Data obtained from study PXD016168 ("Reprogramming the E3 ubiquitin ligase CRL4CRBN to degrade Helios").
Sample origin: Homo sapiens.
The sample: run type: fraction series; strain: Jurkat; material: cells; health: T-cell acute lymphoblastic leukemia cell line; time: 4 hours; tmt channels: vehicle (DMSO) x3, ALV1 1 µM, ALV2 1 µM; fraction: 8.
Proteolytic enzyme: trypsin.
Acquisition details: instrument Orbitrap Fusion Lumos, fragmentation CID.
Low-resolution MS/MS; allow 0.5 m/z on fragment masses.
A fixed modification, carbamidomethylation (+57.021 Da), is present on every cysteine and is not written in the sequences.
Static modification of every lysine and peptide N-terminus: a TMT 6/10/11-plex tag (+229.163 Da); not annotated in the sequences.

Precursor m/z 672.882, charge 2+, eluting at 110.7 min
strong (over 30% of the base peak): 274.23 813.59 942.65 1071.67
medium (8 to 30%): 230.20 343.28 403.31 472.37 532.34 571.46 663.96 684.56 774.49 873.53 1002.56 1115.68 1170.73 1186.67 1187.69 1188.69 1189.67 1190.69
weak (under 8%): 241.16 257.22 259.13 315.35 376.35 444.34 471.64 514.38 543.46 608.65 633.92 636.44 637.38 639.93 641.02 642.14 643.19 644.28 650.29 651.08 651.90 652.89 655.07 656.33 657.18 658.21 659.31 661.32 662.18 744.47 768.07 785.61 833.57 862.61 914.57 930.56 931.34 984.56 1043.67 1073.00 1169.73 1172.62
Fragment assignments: 274.23 y2, 403.31 y3, 532.34 y4, 661.32 y5, 774.49 y6, 873.53 y7, 1002.56 y8, 343.28 b1, 472.37 b2, 571.46 b3, 684.56 b4, 813.59 b5, 942.65 b6, 1071.67 b7, 1170.73 b8, 257.22 y2-NH3, 514.38 y4-H2O, 984.56 y8-H2O, 315.35 a1, 444.34 a2, 543.46 a3, 785.61 a5, 914.57 a6, 1043.67 a7, 663.96 precursor-H2O++, 662.18 y5 M+1
Peptide: LEVLEEEVR (confidence 0.99)
Calculated monoisotopic mass: 1343.7499 Da
Explained intensity: 73%
Bonds covered: 8 of 8
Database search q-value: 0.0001
From protein: Coiled-coil domain-containing protein 88B (CCDC88B, A6NC98)
Residues: 1050-1058
Protein's organism: Homo sapiens
Neutral mass: 1343.749 Da
Stretches of unproven order: none